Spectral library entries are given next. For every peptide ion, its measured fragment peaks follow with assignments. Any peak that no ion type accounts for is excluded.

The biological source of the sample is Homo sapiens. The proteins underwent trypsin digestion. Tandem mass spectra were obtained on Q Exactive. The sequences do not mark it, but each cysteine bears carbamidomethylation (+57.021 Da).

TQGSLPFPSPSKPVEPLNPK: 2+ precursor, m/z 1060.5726
(230.113, 39) (b2)
(244.166, 73) (y2)
(313.186, 19) (PSK internal)
(325.186, 16) (PLN internal)
(341.181, 17) (y3-NH3)
(356.155, 43) (b4-H2O)
(358.208, 16) (y3)
(374.166, 30) (b4)
(459.254, 51) (a5)
(469.236, 62) (b5-H2O)
(487.251, 13) (b5)
(568.346, 85) (y5)
(697.387, 13) (y6)
(713.359, 16) (b7-H2O)
(731.369, 21) (b7)
(817.455, 85) (y15²⁺)
(893.512, 99) (y8)
(1389.765, 204) (y13)
(1552.796, 22) (b15)
(1633.908, 108) (y15)
(1876.948, 46) (b18)
(2120.136, 1000) (parent)
Reliability: 99%

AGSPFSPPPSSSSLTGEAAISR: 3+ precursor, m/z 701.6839
(175.118, 75) (y1)
(216.097, 31) (b3)
(245.128, 41) (y2-NH3)
(262.151, 48) (y2)
(375.237, 38) (y3)
(446.275, 96) (y4)
(460.220, 52) (b5)
(517.309, 236) (y5)
(529.242, 174) (b6-H2O)
(547.252, 248) (b6)
(646.356, 297) (y6)
(686.346, 54) (y7-NH3)
(703.375, 645) (y7)
(721.366, 122) (y15-H2O²⁺)
(778.893, 161) (y16²⁺)
(779.400, 203) (y16²⁺ iso1)
(786.414, 32) (y8-H2O)
(804.422, 1000) (y8)
(917.498, 38) (y9)
(1004.538, 65) (y10)
(1362.707, 35) (y14)
(1459.739, 195) (y15)
(1538.792, 209) (y16-H2O)
Reliability: 99%